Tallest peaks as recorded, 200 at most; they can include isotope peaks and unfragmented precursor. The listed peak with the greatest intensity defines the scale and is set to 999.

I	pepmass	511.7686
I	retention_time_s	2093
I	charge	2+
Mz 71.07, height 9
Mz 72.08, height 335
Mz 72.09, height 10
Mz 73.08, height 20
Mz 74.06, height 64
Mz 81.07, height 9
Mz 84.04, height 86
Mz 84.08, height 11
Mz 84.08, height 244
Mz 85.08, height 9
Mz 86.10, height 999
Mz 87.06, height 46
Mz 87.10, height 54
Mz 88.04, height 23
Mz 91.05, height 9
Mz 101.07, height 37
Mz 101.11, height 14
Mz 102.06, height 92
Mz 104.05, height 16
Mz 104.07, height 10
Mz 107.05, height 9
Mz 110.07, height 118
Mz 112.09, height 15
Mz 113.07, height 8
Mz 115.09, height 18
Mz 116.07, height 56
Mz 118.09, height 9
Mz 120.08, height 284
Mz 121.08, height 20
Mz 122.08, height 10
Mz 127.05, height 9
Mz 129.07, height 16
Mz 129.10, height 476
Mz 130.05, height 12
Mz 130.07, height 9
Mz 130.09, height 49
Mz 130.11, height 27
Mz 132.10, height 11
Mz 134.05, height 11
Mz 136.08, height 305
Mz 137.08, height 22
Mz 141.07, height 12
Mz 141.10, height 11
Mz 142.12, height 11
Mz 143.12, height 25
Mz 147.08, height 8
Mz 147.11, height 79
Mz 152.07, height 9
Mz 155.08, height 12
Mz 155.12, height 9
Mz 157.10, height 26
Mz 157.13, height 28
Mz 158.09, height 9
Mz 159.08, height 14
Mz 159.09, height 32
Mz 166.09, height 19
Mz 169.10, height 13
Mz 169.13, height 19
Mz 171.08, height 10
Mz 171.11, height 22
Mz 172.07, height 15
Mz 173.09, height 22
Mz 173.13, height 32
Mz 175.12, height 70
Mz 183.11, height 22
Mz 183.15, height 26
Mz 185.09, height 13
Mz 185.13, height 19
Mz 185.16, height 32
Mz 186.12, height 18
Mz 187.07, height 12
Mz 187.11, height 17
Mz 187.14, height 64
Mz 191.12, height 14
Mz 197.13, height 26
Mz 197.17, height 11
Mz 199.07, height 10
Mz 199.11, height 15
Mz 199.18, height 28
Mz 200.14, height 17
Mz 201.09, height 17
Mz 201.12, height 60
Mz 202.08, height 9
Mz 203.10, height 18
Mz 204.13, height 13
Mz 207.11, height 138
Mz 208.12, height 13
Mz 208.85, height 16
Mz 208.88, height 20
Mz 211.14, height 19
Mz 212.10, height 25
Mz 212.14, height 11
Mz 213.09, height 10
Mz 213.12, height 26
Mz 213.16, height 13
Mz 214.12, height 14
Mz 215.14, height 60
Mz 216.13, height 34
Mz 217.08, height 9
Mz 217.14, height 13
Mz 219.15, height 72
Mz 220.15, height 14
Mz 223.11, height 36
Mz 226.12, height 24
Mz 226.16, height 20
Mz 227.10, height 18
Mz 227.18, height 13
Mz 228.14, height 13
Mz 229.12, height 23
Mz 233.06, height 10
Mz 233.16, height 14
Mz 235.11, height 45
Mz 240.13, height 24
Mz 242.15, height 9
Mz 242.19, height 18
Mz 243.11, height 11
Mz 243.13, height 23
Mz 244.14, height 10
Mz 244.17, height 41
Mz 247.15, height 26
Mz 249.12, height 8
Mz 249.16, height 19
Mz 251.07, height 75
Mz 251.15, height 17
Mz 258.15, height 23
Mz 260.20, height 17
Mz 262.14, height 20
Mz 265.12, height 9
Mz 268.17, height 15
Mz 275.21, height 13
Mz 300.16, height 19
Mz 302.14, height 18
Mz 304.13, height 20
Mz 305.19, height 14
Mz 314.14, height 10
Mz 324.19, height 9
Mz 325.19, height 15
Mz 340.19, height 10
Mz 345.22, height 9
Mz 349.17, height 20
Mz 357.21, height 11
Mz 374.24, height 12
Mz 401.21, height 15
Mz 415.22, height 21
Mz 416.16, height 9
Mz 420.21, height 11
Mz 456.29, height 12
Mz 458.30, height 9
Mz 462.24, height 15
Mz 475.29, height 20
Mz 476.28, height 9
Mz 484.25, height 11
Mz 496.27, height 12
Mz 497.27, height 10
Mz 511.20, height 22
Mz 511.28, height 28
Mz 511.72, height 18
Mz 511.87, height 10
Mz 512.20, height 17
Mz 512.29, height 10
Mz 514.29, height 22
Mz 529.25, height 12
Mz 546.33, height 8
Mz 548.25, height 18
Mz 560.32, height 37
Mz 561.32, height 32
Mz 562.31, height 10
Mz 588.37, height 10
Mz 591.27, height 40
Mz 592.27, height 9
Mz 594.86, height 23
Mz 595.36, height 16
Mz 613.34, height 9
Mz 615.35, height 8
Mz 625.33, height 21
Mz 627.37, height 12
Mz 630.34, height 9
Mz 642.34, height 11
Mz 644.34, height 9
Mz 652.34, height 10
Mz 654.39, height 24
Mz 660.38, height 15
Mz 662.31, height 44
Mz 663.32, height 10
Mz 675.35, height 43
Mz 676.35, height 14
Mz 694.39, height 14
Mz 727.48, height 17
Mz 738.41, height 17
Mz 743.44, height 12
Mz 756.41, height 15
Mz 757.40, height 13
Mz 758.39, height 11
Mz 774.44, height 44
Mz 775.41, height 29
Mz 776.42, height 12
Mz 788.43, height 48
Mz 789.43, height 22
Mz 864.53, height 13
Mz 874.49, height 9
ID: AYLDWNLK
Estimated confidence: 95%
PTMs: none
Theoretical neutral mass: 1021.5233 Da
Bond coverage: 6 of 7
Precursor neutral mass: 1021.523 Da
Order not shown by the fragments: A1-Y2
Annotated peaks: immonium K-17 = 84.08; immonium K-17 iso1 = 85.08; immonium L/I = 86.10; immonium N = 87.06; immonium L/I iso1 = 87.10; immonium D = 88.04; immonium K = 101.11; y1-18 = 129.10; y1-17 = 130.09; immonium Y = 136.08; immonium Y iso1 = 137.08; y1 = 147.11; immonium W = 159.09; a2 = 207.11; a2 iso1 = 208.12; b2 = 235.11; y2-18 = 242.19; y2 = 260.20; y3-17 = 357.21; y3 = 374.24; int DWN = 416.16; y4 = 560.32; y5 = 675.35; y5 iso1 = 676.35; y6 = 788.43; y6 iso1 = 789.43

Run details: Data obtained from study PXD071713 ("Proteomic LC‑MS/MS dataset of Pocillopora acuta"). The sample under study is from Pocillopora acuta. Sample details: material: whole larvae (pool of 10); time: planula larva. The protease here was trypsin. MS/MS on Q Exactive HF, fragmentation by HCD.